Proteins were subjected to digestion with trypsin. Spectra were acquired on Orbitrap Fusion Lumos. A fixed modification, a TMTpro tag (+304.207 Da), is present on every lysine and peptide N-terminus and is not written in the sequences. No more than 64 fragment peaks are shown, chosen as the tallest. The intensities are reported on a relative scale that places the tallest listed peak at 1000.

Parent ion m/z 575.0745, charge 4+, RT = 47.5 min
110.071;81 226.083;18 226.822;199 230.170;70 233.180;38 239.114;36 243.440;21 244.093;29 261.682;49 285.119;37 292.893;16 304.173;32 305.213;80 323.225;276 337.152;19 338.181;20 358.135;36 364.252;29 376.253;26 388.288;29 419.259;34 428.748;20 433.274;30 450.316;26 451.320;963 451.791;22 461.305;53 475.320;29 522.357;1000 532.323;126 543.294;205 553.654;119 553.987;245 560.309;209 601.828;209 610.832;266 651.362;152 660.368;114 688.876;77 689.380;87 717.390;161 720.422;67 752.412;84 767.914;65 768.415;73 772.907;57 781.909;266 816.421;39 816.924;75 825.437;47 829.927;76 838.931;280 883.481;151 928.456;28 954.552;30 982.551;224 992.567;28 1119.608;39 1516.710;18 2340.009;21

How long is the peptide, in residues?
16 residues in total.

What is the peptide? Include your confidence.
TNSIYVHTVGGENVAK (confident, 99%)

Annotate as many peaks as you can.
110.071  imm. H
226.083  int. EN-18
239.114  int. HT
244.093  int. EN
261.682  y2^2
305.213  intact tag
338.181  int. VHT
358.135  int. GGEN
451.320  y1
522.357  y2
560.309  b7^2
601.828  b8-18^2
610.832  b8^2
651.362  b9-18^2
660.368  b9^2
688.876  b10^2
689.380  b10^2 13C
717.390  b11^2
720.422  b4
772.907  b12-18^2
781.909  b12^2
829.927  b13-18^2
838.931  b13^2
883.481  b5
954.552  a6
982.551  b6
1119.608  b7

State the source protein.
Pyruvate kinase (pykA, Q6MLB5), residues 463 to 478.